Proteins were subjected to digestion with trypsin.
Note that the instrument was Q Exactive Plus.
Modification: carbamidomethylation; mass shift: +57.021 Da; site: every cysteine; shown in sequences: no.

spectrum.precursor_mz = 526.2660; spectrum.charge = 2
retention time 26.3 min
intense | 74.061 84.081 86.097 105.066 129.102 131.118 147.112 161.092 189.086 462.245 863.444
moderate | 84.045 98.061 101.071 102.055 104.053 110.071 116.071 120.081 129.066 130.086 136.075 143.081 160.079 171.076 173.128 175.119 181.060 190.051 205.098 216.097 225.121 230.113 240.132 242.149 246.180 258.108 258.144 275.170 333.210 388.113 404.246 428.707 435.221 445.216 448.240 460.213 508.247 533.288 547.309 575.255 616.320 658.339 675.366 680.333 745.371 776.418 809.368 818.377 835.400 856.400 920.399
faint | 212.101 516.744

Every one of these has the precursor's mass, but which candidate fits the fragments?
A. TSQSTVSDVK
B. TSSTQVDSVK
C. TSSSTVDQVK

B = TSSTQVDSVK. How many b and y ions match? 6 for A, 9 for B and 5 for C.

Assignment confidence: very strong
Peaks accounted for:
y1	147.112
a2	161.092
y1-H2O	129.102
imm K-NH3	84.081
a1	74.061
b2	189.086
y8	863.444
y1-NH3	130.086
imm Q	101.071
y5	547.309
imm Q-NH3	84.045
y4	448.240
b2-H2O	171.076
y3	333.210
y6	675.366
b3-H2O	258.108
y7	776.418
y2	246.180
y6-NH3	658.339